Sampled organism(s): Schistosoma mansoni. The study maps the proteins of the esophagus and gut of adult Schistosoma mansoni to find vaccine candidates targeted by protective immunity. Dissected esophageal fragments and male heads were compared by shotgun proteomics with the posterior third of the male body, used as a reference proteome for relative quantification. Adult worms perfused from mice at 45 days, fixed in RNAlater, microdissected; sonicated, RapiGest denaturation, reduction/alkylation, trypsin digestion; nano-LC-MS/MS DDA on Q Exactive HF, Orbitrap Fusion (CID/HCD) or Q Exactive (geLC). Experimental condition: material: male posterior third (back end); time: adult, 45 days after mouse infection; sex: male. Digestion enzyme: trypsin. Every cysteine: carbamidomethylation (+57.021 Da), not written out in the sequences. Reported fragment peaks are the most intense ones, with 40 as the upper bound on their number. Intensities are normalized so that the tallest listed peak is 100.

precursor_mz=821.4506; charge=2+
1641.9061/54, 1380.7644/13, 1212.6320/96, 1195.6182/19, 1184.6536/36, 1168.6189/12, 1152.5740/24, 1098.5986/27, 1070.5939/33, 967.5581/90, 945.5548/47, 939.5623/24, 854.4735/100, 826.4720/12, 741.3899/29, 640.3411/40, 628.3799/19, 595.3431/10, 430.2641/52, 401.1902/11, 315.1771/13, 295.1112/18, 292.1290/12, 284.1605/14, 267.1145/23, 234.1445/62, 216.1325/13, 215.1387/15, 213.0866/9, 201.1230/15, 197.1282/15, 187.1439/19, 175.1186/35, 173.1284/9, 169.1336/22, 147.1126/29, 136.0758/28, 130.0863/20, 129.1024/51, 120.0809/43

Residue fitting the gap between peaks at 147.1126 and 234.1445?
The spacing of 87.0319 matches serine (S), whose residue mass is 87.0320.

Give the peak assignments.
  147.1126 y1+
  234.1445 y2+
  430.2641 y4+
  640.3411 b6+
  741.3899 b7+
  854.4735 b8+
  967.5581 b9+
  1098.5986 b10+
  1212.6320 b11+
  129.1024 y1-H2O+
  130.0863 y1-NH3+
  216.1325 y2-H2O+
  1195.6182 b11-NH3+
  826.4720 a8+
  939.5623 a9+
  1641.9061 precursor+
  169.1336 PV-CO internal
  173.1284 IS-CO internal
  187.1439 TI-CO internal
  197.1282 PV internal
  201.1230 IS internal
  215.1387 TI internal
  284.1605 PVS internal

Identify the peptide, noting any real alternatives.
RPISADTIIMNPVSK
Estimated confidence: 0.99
Other contenders: none in contention

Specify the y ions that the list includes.
y1, y2 and y4.

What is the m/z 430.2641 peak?
m/z 430.2641 represents y4+, namely the last 4 residues (PVSK), charge 1+.